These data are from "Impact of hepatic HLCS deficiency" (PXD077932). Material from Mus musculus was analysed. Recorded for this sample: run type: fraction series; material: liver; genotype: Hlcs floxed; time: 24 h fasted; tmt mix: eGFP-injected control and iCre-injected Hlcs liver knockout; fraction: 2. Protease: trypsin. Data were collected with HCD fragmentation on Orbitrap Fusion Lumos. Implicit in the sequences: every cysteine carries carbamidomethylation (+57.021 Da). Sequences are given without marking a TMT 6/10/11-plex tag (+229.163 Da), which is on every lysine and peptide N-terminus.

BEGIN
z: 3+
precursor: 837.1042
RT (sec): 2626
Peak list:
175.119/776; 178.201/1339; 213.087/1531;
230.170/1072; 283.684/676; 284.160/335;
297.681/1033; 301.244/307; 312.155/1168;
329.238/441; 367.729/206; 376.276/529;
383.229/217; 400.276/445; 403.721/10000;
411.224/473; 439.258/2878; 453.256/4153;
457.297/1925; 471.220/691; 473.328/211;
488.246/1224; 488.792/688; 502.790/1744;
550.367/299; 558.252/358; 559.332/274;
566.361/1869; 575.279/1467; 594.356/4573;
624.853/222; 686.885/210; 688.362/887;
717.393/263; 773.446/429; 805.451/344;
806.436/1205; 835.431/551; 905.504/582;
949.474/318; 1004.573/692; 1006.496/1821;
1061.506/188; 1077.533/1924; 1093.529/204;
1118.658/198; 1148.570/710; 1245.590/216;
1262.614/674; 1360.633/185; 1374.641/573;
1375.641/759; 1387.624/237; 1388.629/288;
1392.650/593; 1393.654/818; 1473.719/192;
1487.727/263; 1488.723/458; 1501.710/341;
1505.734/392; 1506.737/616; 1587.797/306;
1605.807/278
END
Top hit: unknown
Precursor neutral mass: 2508.291 Da